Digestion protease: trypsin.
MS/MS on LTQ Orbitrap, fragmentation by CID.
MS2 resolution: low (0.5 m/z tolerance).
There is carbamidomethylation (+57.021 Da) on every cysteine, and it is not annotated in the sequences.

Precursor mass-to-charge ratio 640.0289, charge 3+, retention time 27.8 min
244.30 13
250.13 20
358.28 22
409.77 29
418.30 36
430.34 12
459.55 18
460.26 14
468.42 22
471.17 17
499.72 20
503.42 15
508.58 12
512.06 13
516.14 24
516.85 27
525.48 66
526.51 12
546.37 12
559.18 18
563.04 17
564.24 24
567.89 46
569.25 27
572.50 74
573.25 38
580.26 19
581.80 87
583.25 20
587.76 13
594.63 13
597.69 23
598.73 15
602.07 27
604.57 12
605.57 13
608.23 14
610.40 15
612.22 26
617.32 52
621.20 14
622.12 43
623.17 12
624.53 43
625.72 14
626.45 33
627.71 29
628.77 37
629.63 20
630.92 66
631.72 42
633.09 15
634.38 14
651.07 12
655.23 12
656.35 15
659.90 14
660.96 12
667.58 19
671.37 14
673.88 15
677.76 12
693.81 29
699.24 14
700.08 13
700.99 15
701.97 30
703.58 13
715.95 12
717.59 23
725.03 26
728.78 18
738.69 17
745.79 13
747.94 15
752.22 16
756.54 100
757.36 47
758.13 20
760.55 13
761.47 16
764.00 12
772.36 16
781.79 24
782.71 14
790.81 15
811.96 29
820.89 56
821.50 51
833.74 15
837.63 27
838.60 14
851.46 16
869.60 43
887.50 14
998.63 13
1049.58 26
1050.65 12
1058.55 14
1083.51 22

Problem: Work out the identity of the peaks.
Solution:
mz,ion
244.30,y2 +PK
358.28,y3 +N
471.17,y4 +I
572.50,y5 +T
756.54,y7 +LA
869.60,y8 +I
728.78,y13^2+
820.89,y15^2+ +KG
418.30,b7^2+
1049.58,b9 +TI
525.48,b9^2+
581.80,b10^2+ +I
250.13,a2
634.38,parent-H2O^3+
757.36,y7 isotope
1050.65,b9 isotope

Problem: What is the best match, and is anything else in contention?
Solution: NYKGRTDTIILATINPK, confident

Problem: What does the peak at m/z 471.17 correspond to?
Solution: You are looking at y4 at m/z 471.17, which corresponds to the last 4 residues (INPK), charge 1+.

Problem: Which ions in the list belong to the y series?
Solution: y2, y3, y4, y5, y7, y8, y13 and y15.

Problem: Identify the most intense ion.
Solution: The ion y7 accounts for m/z 756.54: the last 7 residues (LATINPK), charge 1+.